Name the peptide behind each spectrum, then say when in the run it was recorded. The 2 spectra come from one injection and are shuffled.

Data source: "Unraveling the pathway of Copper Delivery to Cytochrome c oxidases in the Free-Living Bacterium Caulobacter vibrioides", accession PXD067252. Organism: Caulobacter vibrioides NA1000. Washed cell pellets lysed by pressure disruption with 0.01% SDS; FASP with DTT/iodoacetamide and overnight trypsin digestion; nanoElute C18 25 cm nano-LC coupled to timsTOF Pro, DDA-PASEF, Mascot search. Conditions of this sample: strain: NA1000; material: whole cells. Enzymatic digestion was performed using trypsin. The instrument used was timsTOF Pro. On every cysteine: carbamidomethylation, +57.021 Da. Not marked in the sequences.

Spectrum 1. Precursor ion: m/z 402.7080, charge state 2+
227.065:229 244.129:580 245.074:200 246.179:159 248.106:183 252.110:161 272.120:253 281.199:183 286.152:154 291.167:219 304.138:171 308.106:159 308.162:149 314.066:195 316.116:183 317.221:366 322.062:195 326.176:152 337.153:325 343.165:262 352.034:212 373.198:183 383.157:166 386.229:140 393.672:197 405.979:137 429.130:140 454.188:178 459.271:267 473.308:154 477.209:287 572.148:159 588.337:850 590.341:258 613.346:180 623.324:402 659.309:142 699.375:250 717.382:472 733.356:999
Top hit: SEDGVAVK (99%)
Matched peaks: 246.179 y2 | 317.221 y3 | 343.165 internal DGVA | 473.308 y5 | 588.337 y6 | 699.375 y7-H2O | 717.382 y7
Retention time: 14.5 min

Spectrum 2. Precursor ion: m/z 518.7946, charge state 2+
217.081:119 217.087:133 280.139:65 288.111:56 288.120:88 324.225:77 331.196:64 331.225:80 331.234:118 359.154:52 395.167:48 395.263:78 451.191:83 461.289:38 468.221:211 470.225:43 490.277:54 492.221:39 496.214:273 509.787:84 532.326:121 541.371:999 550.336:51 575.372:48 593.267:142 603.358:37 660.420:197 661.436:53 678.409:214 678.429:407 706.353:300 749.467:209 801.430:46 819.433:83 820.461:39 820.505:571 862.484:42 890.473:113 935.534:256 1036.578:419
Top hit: TDAAHPILAK (99%)
Matched peaks: 217.081 b2 | 280.139 internal AAH | 288.120 b3 | 331.234 y3 | 359.154 b4 | 395.167 internal DAAH | 395.263 internal PILA | 461.289 internal HPIL | 468.221 a5 | 496.214 b5 | 509.787 precursor-H2O²⁺ | 541.371 y5 | 593.267 b6 | 678.429 y6 | 706.353 b7 | 749.467 y7 | 801.430 b8-H2O | 819.433 b8 | 820.505 y8 | 862.484 a9 | 890.473 b9 | 935.534 y9 | 1036.578 precursor
Retention time: 18.8 min